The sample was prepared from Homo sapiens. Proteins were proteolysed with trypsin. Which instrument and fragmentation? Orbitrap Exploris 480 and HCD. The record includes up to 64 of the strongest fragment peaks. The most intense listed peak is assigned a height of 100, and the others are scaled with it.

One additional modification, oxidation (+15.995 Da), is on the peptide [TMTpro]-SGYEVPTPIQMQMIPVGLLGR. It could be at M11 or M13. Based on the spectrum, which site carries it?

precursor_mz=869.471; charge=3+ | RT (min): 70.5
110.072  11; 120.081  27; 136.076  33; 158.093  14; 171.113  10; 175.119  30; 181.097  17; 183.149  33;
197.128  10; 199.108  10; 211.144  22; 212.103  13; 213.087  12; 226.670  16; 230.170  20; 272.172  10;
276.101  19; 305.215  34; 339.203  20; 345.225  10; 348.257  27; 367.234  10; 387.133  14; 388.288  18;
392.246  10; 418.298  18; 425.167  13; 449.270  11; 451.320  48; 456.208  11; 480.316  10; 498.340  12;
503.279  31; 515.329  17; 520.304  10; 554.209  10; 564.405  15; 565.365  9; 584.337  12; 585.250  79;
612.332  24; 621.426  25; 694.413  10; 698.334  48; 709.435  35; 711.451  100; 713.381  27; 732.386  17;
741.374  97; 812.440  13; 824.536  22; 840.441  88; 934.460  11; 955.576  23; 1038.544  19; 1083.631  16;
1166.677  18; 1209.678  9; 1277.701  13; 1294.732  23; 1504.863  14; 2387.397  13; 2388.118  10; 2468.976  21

It is on M11, making the peptide [TMTpro]-SGYEVPTPIQM[Oxidation]QMIPVGLLGR. For y9 at 955.576 and y10 at 1083.631, M11 gives a match and placement on M13 gives none.

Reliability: firm
Peaks accounted for:
136.076: Imm-Y
158.093: y1-NH3
175.119: y1
305.215: whole tag
339.203: internal PIQ
345.225: y3
367.234: internal IPVG
392.246: b1
449.270: b2
480.316: internal PVGLL
515.329: y5
584.337: a3
612.332: b3
711.451: y7
713.381: a4
741.374: b4
824.536: y8
840.441: b5
955.576: y9
1038.544: b7
1083.631: y10
1166.677: y11-CH4SO
1294.732: y12-CH4SO
1504.863: y14-CH4SO